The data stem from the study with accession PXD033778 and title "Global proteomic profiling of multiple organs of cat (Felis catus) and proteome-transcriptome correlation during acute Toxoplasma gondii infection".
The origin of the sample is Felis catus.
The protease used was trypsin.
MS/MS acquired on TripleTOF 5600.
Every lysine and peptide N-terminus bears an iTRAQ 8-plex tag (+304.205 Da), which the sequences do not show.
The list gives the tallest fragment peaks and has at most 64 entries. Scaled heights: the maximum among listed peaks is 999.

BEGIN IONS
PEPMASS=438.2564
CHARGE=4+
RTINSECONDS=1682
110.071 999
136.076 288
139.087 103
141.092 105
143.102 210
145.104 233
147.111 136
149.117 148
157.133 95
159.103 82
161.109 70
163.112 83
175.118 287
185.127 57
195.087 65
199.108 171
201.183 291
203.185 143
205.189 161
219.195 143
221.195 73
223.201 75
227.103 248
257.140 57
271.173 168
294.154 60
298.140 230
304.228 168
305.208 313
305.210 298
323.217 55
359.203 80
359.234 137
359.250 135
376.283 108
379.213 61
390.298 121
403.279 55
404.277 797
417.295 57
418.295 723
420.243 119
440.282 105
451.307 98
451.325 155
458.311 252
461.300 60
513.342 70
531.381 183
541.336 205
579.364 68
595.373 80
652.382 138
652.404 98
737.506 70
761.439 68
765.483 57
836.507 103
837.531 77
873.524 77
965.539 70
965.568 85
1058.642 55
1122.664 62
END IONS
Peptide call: VHFPEALGHVALR, probability 99%
Modified residues: only the fixed ones
Elemental formula: C74[13C]7H128N23[15N]O19
Precursor error: -1.6 ppm
Intensity explained: 40%
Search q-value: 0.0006
Source protein: DDHD domain-containing protein (PITPNM1, A0ABI7YY24)
Residues: 466-478
Protein's organism: Felis catus
Labelled peaks: 110.071 immonium H | 175.118 y1 | 271.173 b2 2+ | 294.154 int(GHV) | 298.140 int(PEA) | 305.210 whole tag | 359.234 y3 | 376.283 a1 | 404.277 b1 | 458.311 y4 | 513.342 a2 | 541.336 b2 | 595.373 y5 | 652.382 y6 | 765.483 y7 | 836.507 y8 | 965.539 y9